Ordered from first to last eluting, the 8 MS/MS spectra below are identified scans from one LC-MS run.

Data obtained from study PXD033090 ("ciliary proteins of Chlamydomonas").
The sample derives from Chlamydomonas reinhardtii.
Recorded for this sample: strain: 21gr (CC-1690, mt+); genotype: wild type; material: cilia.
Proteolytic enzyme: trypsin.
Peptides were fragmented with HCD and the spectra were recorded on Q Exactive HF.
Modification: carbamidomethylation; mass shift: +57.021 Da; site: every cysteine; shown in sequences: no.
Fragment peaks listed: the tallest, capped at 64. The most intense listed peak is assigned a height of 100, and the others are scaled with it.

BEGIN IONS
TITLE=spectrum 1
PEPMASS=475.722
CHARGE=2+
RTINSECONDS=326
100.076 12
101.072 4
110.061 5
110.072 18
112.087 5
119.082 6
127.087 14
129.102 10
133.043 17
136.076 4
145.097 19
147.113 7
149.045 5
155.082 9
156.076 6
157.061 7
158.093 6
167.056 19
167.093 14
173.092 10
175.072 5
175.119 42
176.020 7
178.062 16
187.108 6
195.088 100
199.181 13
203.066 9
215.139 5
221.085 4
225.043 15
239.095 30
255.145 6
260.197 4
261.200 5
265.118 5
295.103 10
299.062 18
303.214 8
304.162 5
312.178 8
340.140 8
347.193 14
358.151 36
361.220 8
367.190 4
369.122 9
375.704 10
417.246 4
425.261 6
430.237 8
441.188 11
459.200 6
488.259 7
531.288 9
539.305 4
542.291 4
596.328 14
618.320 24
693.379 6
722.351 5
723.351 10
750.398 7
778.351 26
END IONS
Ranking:
1. ATCSNLER	99%
Share of listed intensity explained: 23%; Bonds covered: 6 of 7; Neutral mass: 949.429 Da; Residues whose order the peaks leave open: A1-T2
Fragment ions: y1 at 175.119, y2 at 304.162, y3 at 417.246, y4 at 531.288, y5 at 618.320, y6 at 778.351, b2 at 173.092, y1-NH3 at 158.093, b2-H2O at 155.082, a2 at 145.097, imm(R-NH3) at 112.087, imm(C(cam)) at 133.043

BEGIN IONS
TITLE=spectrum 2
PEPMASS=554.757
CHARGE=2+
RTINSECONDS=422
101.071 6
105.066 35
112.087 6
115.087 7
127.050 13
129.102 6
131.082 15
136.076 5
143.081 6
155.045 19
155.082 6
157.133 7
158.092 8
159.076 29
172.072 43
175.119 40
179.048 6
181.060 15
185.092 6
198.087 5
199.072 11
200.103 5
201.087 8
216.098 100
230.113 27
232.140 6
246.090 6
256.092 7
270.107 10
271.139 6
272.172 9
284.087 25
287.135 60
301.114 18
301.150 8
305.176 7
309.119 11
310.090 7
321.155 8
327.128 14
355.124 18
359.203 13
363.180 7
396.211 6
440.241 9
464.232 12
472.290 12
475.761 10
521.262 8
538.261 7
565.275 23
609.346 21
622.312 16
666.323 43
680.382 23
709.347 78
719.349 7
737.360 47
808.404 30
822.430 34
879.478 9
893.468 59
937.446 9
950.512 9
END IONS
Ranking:
1. GNEAATTTMGR	99%
Share of listed intensity explained: 32%; Bonds covered: 9 of 10; Neutral mass: 1107.499 Da; Residues whose order the peaks leave open: G1-N2
Fragment ions: y1 at 175.119, y2 at 232.140, y3 at 363.180, y4 at 464.232, y5 at 565.275, y6 at 666.323, y7 at 737.360, y8 at 808.404, y9 at 937.446, b2 at 172.072, b3 at 301.114, y1-NH3 at 158.092, y7-H2O at 719.349, b2-NH3 at 155.045, b3-NH3 at 284.087, b4-NH3 at 355.124, imm(R-NH3) at 112.087
Apparently also in the isolation window: SQAISTSTGTR [z=2] - b2 at 216.098, b3 at 287.135, y6 at 622.312, y7 at 709.347, y8 at 822.430, y9 at 893.468

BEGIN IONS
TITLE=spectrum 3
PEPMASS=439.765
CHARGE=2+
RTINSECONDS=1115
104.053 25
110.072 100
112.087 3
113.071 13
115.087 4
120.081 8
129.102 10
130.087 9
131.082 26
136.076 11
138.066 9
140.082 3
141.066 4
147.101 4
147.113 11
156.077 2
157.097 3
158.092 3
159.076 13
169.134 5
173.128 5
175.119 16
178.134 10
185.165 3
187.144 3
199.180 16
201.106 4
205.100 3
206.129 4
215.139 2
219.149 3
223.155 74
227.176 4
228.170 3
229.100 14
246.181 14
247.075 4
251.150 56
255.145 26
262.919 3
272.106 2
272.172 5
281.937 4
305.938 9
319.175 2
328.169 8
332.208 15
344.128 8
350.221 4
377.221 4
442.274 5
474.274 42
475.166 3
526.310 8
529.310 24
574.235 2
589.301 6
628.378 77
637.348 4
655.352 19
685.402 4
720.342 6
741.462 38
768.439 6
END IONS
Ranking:
1. HLVSGLPR	99%
Share of listed intensity explained: 53%; Bonds covered: 6 of 7; Neutral mass: 877.515 Da; Residues whose order the peaks leave open: G5-L6
Fragment ions: y1 at 175.119, y2 at 272.172, y4 at 442.274, y5 at 529.310, y6 at 628.378, y7 at 741.462, b2 at 251.150, b3 at 350.221, y1-NH3 at 158.092, y2-NH3 at 255.145, b3-H2O at 332.208, a2 at 223.155, imm(H) at 110.072, imm(R-NH3) at 112.087
Apparently also in the isolation window: GTMDPMVK [z=2] - y1 at 147.113, b2 at 159.076, y2 at 246.181, y3 at 377.221, y4 at 474.274, y5 at 589.301, y6 at 720.342

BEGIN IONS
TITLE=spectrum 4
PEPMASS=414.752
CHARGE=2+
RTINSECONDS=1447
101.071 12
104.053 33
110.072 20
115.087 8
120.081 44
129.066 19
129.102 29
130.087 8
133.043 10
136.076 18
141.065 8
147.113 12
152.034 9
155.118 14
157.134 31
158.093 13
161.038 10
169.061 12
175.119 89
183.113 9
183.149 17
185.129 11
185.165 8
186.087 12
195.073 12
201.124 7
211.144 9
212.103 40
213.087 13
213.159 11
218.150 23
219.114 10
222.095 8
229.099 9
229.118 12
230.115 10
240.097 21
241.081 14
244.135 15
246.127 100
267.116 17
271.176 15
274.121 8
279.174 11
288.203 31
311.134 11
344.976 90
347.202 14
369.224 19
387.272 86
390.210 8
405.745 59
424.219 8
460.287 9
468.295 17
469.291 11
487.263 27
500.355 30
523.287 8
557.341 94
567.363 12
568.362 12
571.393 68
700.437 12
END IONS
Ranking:
1. QEAIVLR	99%
Share of listed intensity explained: 34%; Bonds covered: 6 of 6; Neutral mass: 827.489 Da; Residues whose order the peaks leave open: none
Fragment ions: y1 at 175.119, y2 at 288.203, y3 at 387.272, y4 at 500.355, y5 at 571.393, y6 at 700.437, y1-NH3 at 158.093, y2-NH3 at 271.176, b2-H2O at 240.097, b2-NH3 at 241.081, b3-H2O at 311.134, b4-H2O at 424.219, b5-H2O at 523.287, a1 at 101.071, a2 at 230.115, precursor-H2O²⁺ at 405.745

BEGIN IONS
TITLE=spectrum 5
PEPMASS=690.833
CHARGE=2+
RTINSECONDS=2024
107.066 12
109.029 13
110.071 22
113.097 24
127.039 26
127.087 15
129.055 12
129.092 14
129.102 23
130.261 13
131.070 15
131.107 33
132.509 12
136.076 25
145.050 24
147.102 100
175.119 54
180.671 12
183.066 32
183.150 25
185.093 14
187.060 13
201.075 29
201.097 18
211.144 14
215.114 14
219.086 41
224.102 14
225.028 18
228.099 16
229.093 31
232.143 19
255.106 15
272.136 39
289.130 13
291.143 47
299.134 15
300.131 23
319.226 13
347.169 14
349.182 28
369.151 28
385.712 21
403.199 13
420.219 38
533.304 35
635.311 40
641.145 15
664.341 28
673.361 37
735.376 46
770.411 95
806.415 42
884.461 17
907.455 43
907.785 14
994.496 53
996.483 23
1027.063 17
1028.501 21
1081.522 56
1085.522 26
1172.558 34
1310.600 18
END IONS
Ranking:
1. GGGGASSTAAMLASSR	99%
Share of listed intensity explained: 34%; Bonds covered: 11 of 15; Neutral mass: 1379.651 Da; Residues whose order the peaks leave open: none
Fragment ions: y1 at 175.119, y3 at 349.182, y4 at 420.219, y5 at 533.304, y6 at 664.341, y7 at 735.376, y8 at 806.415, y9 at 907.455, y10 at 994.496, y11 at 1081.522, b4 at 229.093, b5 at 300.131, y4-NH3 at 403.199, b6-H2O at 369.151, a4 at 201.097, a5 at 272.136

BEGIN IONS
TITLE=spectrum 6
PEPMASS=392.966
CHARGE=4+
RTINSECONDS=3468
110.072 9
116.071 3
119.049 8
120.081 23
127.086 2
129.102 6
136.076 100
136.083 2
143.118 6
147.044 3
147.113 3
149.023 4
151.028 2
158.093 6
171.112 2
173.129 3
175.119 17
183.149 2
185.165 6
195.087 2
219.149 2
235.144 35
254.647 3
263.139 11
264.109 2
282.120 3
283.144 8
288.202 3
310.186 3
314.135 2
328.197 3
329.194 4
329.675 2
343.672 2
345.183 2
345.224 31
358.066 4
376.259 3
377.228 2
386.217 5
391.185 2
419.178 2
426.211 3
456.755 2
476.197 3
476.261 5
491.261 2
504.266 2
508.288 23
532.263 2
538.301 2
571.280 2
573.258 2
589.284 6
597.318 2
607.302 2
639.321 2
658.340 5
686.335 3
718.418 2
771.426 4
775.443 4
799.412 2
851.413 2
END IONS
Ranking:
1. YVLSGHHGPIYGLR	99%
Share of listed intensity explained: 65%; Bonds covered: 9 of 13; Neutral mass: 1567.835 Da; Residues whose order the peaks leave open: Y1-V2, S4-H6, P9-I10
Fragment ions: y1 at 175.119, y2 at 288.202, y3 at 345.224, y4 at 508.288, y4²⁺ at 254.647, y6 at 718.418, y7 at 775.443, y8²⁺ at 456.755, y11²⁺ at 597.318, b2 at 263.139, b8 at 851.413, b8²⁺ at 426.211, y1-NH3 at 158.093, y3-NH3 at 328.197, y4-NH3 at 491.261, b6-H2O at 639.321, a2 at 235.144, int GL-CO at 143.118, int GL at 171.112, int GH at 195.087, int SGH-H2O at 264.109, int SGH at 282.120, int SGHH at 419.178, imm(H) at 110.072, imm(Y) at 136.076

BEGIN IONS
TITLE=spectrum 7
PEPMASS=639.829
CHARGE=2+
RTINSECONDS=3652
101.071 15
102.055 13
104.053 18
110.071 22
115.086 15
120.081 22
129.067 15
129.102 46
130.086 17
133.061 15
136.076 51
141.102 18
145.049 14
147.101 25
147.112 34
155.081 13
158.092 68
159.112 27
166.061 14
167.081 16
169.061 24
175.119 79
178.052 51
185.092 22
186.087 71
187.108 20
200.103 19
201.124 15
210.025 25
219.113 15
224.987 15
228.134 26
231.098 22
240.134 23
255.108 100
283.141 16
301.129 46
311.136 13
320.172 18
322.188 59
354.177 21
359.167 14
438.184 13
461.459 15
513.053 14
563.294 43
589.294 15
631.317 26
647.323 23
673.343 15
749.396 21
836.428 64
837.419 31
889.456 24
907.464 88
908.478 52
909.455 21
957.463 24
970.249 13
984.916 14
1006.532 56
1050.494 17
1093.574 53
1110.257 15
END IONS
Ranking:
1. NASVASSVGMLSR	99%
Share of listed intensity explained: 44%; Bonds covered: 7 of 12; Neutral mass: 1277.643 Da; Residues whose order the peaks leave open: N1-A2, S7-V8, G9-S12
Fragment ions: y1 at 175.119, y5 at 563.294, y7 at 749.396, y8 at 836.428, y9 at 907.464, y10 at 1006.532, y11 at 1093.574, b2 at 186.087, y9-H2O at 889.456, b2-NH3 at 169.061, b3-H2O at 255.108, b4-H2O at 354.177, a2 at 158.092, precursor-NH3²⁺ at 631.317, int SV-CO at 159.112, int SV at 187.108, int LS at 201.124, imm(M) at 104.053

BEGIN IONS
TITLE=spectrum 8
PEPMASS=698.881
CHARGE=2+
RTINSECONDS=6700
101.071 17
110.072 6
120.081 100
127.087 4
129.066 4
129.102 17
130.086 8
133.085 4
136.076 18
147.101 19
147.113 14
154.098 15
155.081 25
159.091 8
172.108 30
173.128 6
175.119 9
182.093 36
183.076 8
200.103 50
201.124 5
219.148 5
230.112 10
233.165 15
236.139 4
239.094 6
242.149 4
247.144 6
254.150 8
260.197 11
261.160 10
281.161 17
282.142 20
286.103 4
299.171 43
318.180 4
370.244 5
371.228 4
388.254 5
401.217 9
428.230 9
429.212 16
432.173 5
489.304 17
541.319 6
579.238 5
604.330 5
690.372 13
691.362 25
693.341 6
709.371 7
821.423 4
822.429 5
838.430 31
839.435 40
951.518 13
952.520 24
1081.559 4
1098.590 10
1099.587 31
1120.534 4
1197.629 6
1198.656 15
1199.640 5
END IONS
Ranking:
1. QAVFLFSDTQIK	99%
Share of listed intensity explained: 64%; Bonds covered: 10 of 11; Neutral mass: 1395.747 Da; Residues whose order the peaks leave open: Q1-A2
Fragment ions: y1 at 147.113, y2 at 260.197, y3 at 388.254, y4 at 489.304, y5 at 604.330, y6 at 691.362, y7 at 838.430, y8 at 951.518, y9 at 1098.590, b2 at 200.103, b3 at 299.171, y1-H2O at 129.102, y1-NH3 at 130.086, y3-H2O at 370.244, y3-NH3 at 371.228, y9-NH3 at 1081.559, b2-H2O at 182.093, b2-NH3 at 183.076, b3-H2O at 281.161, b3-NH3 at 282.142, b4-H2O at 428.230, b4-NH3 at 429.212, b10-NH3 at 1120.534, a1 at 101.071, a2 at 172.108, int VF-CO at 219.148, int TQ at 230.112, int FL-CO at 233.165, int QI at 242.149, int VF at 247.144, int FL at 261.160, int AVF at 318.180, int SDTQ at 432.173, imm(F) at 120.081